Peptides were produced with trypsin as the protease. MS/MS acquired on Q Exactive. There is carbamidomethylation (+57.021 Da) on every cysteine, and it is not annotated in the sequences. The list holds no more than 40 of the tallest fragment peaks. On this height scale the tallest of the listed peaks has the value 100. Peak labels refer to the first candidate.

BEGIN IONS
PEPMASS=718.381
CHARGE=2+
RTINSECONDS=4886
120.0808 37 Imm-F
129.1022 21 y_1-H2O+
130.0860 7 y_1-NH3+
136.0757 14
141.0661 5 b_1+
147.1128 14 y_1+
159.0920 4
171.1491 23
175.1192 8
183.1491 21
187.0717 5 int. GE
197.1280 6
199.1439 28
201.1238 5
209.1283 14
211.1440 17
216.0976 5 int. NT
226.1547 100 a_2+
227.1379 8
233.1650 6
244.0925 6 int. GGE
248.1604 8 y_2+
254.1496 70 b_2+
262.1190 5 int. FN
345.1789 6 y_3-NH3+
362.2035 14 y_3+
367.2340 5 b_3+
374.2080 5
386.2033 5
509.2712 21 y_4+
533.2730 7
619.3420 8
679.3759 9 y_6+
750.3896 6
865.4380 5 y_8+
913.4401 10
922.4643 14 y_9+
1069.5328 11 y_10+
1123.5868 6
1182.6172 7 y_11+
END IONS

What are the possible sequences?
#1 (+26)-NILFGGEGLFNTK	0.85

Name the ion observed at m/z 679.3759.
The peak at m/z 679.3759 comes from y_6+, that is, the last 6 residues (GLFNTK), charge 1+.